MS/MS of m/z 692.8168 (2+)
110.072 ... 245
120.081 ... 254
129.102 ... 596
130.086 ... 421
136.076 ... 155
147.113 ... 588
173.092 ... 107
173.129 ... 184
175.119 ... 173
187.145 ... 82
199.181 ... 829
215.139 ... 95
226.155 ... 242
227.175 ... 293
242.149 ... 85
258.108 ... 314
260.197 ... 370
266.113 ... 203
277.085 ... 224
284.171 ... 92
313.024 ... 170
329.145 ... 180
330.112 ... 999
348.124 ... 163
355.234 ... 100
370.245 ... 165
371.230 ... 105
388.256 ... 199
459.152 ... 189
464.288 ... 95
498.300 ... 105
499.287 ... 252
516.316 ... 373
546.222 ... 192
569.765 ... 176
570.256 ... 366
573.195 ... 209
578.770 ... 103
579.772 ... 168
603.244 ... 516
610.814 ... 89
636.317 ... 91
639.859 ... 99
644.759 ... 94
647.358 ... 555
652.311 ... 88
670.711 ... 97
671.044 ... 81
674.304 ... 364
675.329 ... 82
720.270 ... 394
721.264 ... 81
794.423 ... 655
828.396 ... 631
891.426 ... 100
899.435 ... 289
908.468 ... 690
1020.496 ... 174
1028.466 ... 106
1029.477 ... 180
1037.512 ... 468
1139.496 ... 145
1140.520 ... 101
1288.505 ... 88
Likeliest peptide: EAM(+15.99)ENFMQQLK
Certainty: 0.99
Calculated monoisotopic mass: 1383.6163 Da
Species: Homo sapiens
Measured neutral mass: 1383.619 Da
Residues the ladder does not order: E1-M3
Interpreted peaks: imm(F) = 120.081, y1-H2O = 129.102, y1-NH3 = 130.086, y1 = 147.113, a2 = 173.092, int QL = 242.149, y2 = 260.197, int M(+15.99)E = 277.085, b3-H2O = 330.112, b3 = 348.124, y3-H2O = 370.245, y3-NH3 = 371.230, y3 = 388.256, b4-H2O = 459.152, y4-NH3 = 499.287, y4 = 516.316, b5-H2O = 573.195, y5 = 647.358, b6-H2O = 720.270, y6 = 794.423, y7 = 908.468, y8-NH3 = 1020.496, y8 = 1037.512

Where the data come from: The biological material was derived from Homo sapiens. The peptide ions were fragmented by HCD.